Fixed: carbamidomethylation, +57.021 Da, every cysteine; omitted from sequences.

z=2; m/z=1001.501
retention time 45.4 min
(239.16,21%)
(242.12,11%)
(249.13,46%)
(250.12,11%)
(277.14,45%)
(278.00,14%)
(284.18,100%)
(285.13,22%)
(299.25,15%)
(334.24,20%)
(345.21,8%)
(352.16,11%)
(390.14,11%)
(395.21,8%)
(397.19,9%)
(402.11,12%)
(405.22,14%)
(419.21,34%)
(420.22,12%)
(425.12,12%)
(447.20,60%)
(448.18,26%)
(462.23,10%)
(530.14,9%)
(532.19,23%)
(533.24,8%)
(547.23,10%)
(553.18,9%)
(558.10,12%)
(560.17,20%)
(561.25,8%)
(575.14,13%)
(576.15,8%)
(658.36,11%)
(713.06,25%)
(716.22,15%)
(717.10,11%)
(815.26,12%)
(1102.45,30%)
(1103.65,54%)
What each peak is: 425.12 y3, 553.18 y4, 716.22 y5, 815.26 y6, 1102.45 y9, 284.18 b3, 447.20 b4, 560.17 b5, 419.21 a4, 532.19 a5, 561.25 b5 isotope
Possible peptides: {"GIIYLQPDGTEVYQSYR": "secure"}
PTMs: none; Chemical formula: C91H136N22O29; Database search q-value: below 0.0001; Measured neutral mass: 2000.987 Da

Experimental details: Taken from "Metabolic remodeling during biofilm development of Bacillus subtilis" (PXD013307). Taxonomy: Bacillus subtilis subsp. subtilis NCIB 3610 = ATCC 6051 = DSM 10. Proteins were proteolysed with trypsin. Fragmentation mode: HCD. Expect fragment mass errors of up to 0.5 m/z.